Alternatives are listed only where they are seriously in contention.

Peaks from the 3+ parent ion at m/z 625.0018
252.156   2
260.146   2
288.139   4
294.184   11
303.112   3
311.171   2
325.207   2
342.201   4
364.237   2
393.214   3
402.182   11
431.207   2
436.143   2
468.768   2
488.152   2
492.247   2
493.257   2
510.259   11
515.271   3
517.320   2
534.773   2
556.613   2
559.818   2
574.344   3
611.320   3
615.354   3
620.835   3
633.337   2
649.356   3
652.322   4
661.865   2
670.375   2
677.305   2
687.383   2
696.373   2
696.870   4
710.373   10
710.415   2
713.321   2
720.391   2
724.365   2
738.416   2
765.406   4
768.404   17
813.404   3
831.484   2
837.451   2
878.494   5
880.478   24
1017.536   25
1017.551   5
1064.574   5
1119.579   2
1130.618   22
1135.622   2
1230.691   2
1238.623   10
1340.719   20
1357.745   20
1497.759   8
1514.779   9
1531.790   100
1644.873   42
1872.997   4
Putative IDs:
- EVIC(+71.04)QVLHLGTVTDFK - near certain
Mods: propionamide on C4 | Molecular formula: C84H137N21O25S | Precursor error: +1.1 ppm | Share of listed intensity explained: 70% | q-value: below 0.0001 | Organism: Homo sapiens | Order taken from the database: E1-V2, L9-G10, T11-V12, T13-D14, F15-K16
Labelled peaks: 294.184 -> y2, 510.259 -> y4, 710.373 -> y6, 880.478 -> y8, 1017.536 -> y9, 1130.618 -> y10, 615.354 -> y11(2+), 1357.745 -> y12, 1531.790 -> y13, 1644.873 -> y14, 342.201 -> b3, 492.247 -> y4-18, 1340.719 -> y12-17, 670.375 -> y12-18(2+), 1514.779 -> y13-17, 1872.997 -> p, 288.139 -> internal IC(+71.04), 303.112 -> internal C(+71.04)Q, 364.237 -> internal LHL, 402.182 -> internal C(+71.04)QV

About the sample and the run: This one is from Homo sapiens. Conditions of this sample: material: cerebral cortex; clinical group: chronic traumatic encephalopathy; extract: sarkosyl-insoluble fraction. Proteins were cut into peptides with trypsin. The measurements were made on timsTOF Pro.